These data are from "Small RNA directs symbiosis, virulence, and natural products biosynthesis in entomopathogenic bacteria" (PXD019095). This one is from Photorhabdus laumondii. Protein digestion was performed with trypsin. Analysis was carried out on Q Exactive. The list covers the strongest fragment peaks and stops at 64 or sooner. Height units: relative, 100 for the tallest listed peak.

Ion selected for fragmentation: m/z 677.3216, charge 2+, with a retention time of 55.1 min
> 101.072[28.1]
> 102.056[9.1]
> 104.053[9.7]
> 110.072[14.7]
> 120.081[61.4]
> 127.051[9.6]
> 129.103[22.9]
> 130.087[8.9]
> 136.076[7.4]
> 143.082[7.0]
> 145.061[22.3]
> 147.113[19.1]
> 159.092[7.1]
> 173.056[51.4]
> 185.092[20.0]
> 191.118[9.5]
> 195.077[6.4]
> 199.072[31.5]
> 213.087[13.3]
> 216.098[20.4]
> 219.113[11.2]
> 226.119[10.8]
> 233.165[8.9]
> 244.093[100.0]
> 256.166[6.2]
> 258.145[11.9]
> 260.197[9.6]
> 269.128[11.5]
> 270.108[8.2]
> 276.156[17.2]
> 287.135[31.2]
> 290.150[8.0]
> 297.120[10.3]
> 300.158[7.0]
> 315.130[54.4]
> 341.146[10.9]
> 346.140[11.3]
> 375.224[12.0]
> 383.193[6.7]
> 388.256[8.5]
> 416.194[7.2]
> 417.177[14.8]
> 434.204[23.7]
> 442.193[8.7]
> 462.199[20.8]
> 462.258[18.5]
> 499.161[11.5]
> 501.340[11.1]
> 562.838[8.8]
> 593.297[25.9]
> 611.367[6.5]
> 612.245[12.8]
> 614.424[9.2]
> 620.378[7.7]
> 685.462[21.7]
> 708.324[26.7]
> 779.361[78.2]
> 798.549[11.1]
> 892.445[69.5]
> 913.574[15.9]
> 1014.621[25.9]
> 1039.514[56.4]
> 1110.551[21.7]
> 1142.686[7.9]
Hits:
1. N[Deamidated]GAAFLADMSVEK [98%]
Mods: deamidation on N1; Calculated mass: 1352.6282 Da; Mass error: +0.3 ppm; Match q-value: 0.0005; Protein: Aldehyde dehydrogenase family protein (GPY51_15610, A0A6L9JTV6); Location: 275-287; Organism: Photorhabdus laumondii; Measured neutral mass: 1352.629 Da
Labelled peaks:
* 102.056 = Imm-E
* 104.053 = Imm-M
* 120.081 = Imm-F
* 129.103 = y1-H2O
* 130.087 = y1-NH3
* 143.082 = internal-AA
* 145.061 = a2
* 147.113 = y1
* 173.056 = b2
* 191.118 = internal-AF-CO
* 216.098 = a3
* 219.113 = internal-AF
* 244.093 = b3
* 258.145 = y2-H2O
* 276.156 = y2
* 287.135 = a4
* 290.150 = internal-AAF
* 297.120 = b4-H2O
* 300.158 = internal-LAD
* 315.130 = b4
* 375.224 = y3
* 434.204 = a5
* 462.199 = b5
* 462.258 = y4
* 593.297 = y5
* 708.324 = y6
* 779.361 = y7
* 892.445 = y8
* 1039.514 = y9
* 1110.551 = y10